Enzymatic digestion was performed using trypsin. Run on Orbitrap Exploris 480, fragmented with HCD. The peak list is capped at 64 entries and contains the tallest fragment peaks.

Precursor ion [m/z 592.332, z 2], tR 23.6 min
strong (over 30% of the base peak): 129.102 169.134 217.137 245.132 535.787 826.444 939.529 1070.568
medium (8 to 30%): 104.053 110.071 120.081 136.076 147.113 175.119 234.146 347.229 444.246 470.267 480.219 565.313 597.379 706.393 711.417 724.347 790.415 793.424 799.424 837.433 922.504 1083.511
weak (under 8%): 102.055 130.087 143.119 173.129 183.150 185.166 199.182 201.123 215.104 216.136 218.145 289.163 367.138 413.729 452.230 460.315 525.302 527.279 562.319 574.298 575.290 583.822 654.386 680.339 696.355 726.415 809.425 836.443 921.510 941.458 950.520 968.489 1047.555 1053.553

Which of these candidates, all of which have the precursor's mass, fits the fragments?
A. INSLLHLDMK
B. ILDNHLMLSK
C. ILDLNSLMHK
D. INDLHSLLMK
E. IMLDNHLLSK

It's E: IMLDNHLLSK.

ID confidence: near certain, 99%
Fragment ions:
ion	m/z
imm M	104.05
imm H	110.07
y1-H2O	129.10
y1-NH3	130.09
y1	147.11
int LS-CO	173.13
int LS	201.12
y2-H2O	216.14
a2	217.14
y2	234.15
b2	245.13
y3	347.23
int DNH	367.14
y7++	413.73
y4	460.32
y8++	470.27
int LDNH	480.22
y9-NH3++	527.28
y9++	535.79
prec-NH3++	583.82
y5	597.38
a6	696.36
y6	711.42
b6	724.35
y7-NH3	809.43
y7	826.44
b7	837.43
y8-H2O	921.51
y8-NH3	922.50
y8	939.53
b8	950.52
y9-NH3	1053.55
y9	1070.57